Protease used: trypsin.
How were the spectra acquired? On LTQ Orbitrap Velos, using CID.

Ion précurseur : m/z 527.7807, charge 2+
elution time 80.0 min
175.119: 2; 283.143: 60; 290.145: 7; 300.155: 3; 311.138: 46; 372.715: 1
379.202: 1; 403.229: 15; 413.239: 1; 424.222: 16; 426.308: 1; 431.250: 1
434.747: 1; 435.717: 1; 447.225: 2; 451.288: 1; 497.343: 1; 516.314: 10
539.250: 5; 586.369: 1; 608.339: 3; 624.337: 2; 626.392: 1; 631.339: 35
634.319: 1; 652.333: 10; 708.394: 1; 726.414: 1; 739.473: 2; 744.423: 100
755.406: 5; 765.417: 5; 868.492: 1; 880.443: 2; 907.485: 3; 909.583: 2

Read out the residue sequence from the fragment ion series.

Charge 2+ and m/z 527.7807 put the neutral mass of the precursor at 1053.547 Da.

The y ladder begins at 19.018 (water plus a proton) and is read from the C-terminus:
y1 175.119: +156.101 = R
y2 290.145: +115.026 = D
y3 403.229: +113.084 = L/I
y4 516.314: +113.085 = L/I
y5 631.339: +115.025 = D
y6 744.423: +113.084 = L/I
y7 907.485: +163.062 = Y
Delta mass, final y ion to intact peptide (MH+): 147.07 = F

Reading the b ions from the N-terminus, with a proton (1.007) as the start:
b2 311.138: +310.131 = a gap that may be F + Y (this step gives no order)
b3 424.222: +113.084 = L/I
b4 539.250: +115.028 = D
b5 652.333: +113.083 = L/I
b6 765.417: +113.084 = L/I
b7 880.443: +115.026 = D
From the last b ion to the whole peptide (MH+ - H2O): 156.10 = R

Sequence matched: FYLDLIDR (theoretical mass 1053.549 Da). The mass differences alone cannot distinguish L from I.

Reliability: 99%
Ions assigned:
* 175.119 = y1
* 283.143 = a2
* 290.145 = y2
* 311.138 = b2
* 372.715 = y6++
* 403.229 = y3
* 424.222 = b3
* 516.314 = y4
* 539.250 = b4
* 624.337 = a5
* 631.339 = y5
* 634.319 = b5-H2O
* 652.333 = b5
* 726.414 = y6-H2O
* 744.423 = y6
* 765.417 = b6
* 880.443 = b7
* 907.485 = y7